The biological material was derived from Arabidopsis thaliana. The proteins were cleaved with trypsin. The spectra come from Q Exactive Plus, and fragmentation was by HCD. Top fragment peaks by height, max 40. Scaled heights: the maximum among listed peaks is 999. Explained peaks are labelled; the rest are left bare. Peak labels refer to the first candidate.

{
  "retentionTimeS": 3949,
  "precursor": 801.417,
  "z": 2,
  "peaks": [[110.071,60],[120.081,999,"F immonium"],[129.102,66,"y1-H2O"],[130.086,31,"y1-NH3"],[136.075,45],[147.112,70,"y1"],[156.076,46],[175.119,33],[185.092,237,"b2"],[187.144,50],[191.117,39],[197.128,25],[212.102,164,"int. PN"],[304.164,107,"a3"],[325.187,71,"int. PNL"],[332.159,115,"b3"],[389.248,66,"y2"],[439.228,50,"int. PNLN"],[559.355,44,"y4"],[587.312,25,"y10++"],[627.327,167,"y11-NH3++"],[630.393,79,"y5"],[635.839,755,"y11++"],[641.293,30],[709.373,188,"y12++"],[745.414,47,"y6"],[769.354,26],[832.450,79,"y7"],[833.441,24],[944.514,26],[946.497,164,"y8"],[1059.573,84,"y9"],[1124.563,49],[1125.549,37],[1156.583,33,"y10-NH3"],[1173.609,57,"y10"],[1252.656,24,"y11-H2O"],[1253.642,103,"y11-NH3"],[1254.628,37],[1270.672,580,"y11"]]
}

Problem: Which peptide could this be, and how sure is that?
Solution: (ac)-AAFPNLNSDAGLK(gg)K
Confidence: 0.99

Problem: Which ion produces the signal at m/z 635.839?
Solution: m/z 635.839 is labelled y11++, which refers to the last 11 residues (PNLNSDAGLKK), charge 2+.

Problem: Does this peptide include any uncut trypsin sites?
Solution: No missed sites.

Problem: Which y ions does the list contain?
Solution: y1, y2, y4, y5, y6, y7, y8, y9, y10, y11 and y12.